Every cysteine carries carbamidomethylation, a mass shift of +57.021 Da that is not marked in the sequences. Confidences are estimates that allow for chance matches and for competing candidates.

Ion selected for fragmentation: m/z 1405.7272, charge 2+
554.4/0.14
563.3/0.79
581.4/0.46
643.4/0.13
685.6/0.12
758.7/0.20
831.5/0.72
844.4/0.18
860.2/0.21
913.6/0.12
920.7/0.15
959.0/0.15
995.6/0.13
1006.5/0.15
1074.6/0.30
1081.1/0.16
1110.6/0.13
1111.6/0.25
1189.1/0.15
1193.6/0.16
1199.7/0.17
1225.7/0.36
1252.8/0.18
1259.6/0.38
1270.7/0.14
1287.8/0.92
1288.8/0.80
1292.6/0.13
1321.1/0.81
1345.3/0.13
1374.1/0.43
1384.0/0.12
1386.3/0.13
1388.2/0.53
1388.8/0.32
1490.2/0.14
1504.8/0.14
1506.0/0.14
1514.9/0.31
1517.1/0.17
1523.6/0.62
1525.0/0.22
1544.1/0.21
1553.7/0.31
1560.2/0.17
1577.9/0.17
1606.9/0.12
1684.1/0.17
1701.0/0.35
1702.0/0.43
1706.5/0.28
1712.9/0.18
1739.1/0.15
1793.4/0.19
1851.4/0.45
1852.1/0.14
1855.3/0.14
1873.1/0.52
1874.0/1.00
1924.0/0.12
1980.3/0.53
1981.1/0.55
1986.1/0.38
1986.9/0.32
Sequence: AVHSSVPFIGDNAIDTLLEFYNLFK (90%)
Formula: C132H196N30O38
Calculated monoisotopic mass: 2809.4327 Da
Backbone bonds with an ion: 9 of 24
Assignments:
581.4,b(6)
758.7,y(12)++
831.5,y(6)
920.7,b(9)-H2O
995.6,b(10)
1110.6,b(11)
1199.7,y(21)-H2O++
1270.7,y(10)-NH3
1287.8,y(10)
1288.8,y(10) isotope
1321.1,y(23)++
1606.9,b(16)-H2O
1701.0,y(14)
1702.0,y(14) isotope
1873.1,y(16)
1986.1,y(17)

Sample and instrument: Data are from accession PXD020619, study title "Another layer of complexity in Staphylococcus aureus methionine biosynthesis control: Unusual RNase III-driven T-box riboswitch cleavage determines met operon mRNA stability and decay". Taxonomy: Staphylococcus aureus subsp. aureus str. Newman. The enzyme used for digestion was trypsin. Fragmentation | CID. Fragment m/z values are accurate only to about 0.5.